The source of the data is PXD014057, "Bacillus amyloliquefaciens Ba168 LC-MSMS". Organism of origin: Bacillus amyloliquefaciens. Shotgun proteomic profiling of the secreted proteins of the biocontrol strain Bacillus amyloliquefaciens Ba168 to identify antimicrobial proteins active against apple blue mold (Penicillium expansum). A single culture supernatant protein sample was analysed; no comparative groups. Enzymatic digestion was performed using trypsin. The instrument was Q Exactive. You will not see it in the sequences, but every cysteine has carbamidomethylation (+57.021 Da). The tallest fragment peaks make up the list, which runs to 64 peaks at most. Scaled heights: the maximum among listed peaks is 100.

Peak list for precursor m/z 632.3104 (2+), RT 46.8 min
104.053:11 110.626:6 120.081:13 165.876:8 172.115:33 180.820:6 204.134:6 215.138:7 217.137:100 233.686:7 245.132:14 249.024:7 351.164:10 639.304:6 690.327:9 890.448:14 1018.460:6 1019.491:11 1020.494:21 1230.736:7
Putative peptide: MIESIEDEVAK (probable)
Mods: none; Molecular formula: C53H90N12O21S; Theoretical neutral mass: 1262.6064 Da; Matched intensity: 53%; Bond coverage: 3 of 10; Source protein: Protein translocase subunit SecA (secA, A0AAP7TBL7); Protein positions: 763-773; Neutral mass: 1262.606 Da; Peptide ends: one end was not made by the enzyme; Residues whose order the peaks leave open: M1-I2, S4-I5, E6-K11
Peak labels: 690.327 = y6, 890.448 = y8 +SI, 1019.491 = y9 +E, 245.132 = b2 +MI, 217.137 = a2, 104.053 = Imm-M